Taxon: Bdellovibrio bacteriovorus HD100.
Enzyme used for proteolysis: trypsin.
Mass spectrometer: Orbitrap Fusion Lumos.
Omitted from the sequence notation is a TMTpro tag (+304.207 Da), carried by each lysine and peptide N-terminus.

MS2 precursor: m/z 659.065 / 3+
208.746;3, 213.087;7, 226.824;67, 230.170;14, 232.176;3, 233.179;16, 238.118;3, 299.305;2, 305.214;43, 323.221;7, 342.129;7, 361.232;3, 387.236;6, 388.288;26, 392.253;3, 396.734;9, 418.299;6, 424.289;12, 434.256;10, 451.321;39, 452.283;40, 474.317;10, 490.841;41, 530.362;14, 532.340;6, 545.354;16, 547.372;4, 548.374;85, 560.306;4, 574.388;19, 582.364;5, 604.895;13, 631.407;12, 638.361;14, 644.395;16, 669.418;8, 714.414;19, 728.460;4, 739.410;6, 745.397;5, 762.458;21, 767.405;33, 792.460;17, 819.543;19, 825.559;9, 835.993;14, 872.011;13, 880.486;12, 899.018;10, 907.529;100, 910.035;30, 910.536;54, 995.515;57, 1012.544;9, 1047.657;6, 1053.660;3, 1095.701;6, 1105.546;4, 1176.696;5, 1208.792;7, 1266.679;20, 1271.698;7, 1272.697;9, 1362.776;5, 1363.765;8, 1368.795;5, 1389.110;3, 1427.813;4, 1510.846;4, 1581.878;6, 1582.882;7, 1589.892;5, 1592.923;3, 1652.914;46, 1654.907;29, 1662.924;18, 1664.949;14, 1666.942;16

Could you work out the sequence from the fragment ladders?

Precursor m/z = 659.065, charge = 3+, neutral mass = 1974.173 Da.

y series | from C-terminus | start H2O + H+ (19.018):
y1 451.321: +432.303 = K(+304.21)
y2 548.374: +97.053 = P
y4 1095.701: +547.327 = maybe D + K(+304.21); order not shown
y5 1208.792: +113.091 = L/I
Last y ion to MH+: 766.39 = residues not identified by this step

Starting from a proton (1.007), the b series reads from the N-terminus:
b1 452.283: +451.276 = F with the terminal +304.21
b2 638.361: +186.078 = W
b3 767.405: +129.044 = E
b4 880.486: +113.081 = L/I
b5 995.515: +115.029 = D
b6 1427.813: +432.298 = K(+304.21)
Gap from the last b ion to MH+ - H2O: 529.36 = maybe K(+304.21) + P; order not shown

matched_peptide = FWELDKPK; calculated_mass = 1974.176 Da. The masses do not tell L from I, so that choice is not read from the ladders.

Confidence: 0.99
Identified fragments:
y2 548.37
b5 995.52
tag ion 305.21
y3^2+ 490.84
b1 452.28
y1 451.32
b3 767.41
y7^2+ 762.46
b6^2+ 714.41
y2-H2O 530.36
b2 638.36
y5^2+ 604.90
a1 424.29
b4 880.49
y6^2+ 669.42
y5 1208.79
y4 1095.70
a3 739.41
b6 1427.81